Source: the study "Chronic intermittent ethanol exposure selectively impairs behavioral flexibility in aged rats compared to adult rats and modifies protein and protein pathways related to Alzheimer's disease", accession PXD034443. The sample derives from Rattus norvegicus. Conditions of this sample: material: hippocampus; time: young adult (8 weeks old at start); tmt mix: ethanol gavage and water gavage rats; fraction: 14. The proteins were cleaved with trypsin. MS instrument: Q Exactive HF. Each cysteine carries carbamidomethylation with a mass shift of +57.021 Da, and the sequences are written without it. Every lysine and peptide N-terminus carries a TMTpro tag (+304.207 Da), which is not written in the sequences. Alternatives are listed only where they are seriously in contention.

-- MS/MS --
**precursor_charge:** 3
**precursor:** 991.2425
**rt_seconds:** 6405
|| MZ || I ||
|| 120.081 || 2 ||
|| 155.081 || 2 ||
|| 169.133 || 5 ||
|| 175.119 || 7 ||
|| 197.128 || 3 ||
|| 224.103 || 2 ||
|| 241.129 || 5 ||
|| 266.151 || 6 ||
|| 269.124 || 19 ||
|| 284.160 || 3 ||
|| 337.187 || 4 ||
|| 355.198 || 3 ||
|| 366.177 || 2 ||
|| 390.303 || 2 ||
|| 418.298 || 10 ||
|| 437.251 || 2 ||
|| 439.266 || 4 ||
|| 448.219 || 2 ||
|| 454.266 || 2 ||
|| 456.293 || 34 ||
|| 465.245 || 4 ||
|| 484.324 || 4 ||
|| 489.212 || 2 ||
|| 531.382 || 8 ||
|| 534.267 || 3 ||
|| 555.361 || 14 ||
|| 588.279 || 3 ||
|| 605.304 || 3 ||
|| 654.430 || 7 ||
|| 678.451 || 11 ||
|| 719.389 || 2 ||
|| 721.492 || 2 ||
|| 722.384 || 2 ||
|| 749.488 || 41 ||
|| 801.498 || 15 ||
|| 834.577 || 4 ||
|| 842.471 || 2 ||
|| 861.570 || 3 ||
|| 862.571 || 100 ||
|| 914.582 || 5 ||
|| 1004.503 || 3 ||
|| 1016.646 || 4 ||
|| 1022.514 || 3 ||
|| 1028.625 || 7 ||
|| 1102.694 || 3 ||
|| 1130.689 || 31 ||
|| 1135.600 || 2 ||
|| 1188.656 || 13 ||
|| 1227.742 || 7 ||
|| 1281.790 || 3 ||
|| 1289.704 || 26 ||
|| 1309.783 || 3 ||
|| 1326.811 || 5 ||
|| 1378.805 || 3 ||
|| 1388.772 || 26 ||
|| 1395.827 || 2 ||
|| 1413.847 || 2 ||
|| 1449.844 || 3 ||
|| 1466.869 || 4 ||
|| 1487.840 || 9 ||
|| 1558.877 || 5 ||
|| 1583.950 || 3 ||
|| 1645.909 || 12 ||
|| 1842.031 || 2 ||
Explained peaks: 175.119 y1, 456.293 y4, 555.361 y5, 654.430 y6, 801.498 y7, 914.582 y8, 1028.625 y9, 1188.656 y10, 1289.704 y11, 1388.772 y12, 1487.840 y13, 1558.877 y14, 1645.909 y15, 1842.031 y17, 418.298 b1, 531.382 b2, 678.451 b3, 749.488 b4, 862.571 b5, 1016.646 b7, 1130.689 b8, 1227.742 b9, 1326.811 b10, 1413.847 b11, 1583.950 b13, 439.266 y4-NH3, 1309.783 b10-NH3, 1395.827 b11-H2O, 1466.869 b12-H2O, 390.303 a1, 721.492 a4, 834.577 a5, 1102.694 a8, 155.081 PG internal, 169.133 PV-CO internal, 197.128 PV internal, 266.151 PVS-H2O internal, 269.124 PGN internal, 284.160 PVS internal, 355.198 PVSA internal, 366.177 PGNP internal, 454.266 PVSAV internal, 465.245 PGNPV internal, 489.212 TCNL internal, 120.081 Imm-F
Rank 1: IIFALPGNPVSAVVTCNLFVVPALR, confident
Chemical formula: C133[13C]7H228N32[15N]2O34S
Mass error: +0.1 ppm
Intensity explained: 90%
Bonds covered: 21 of 24
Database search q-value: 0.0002
Precursor neutral mass: 2970.706 Da
Residues the ladder does not order: P6-G7, P22-L24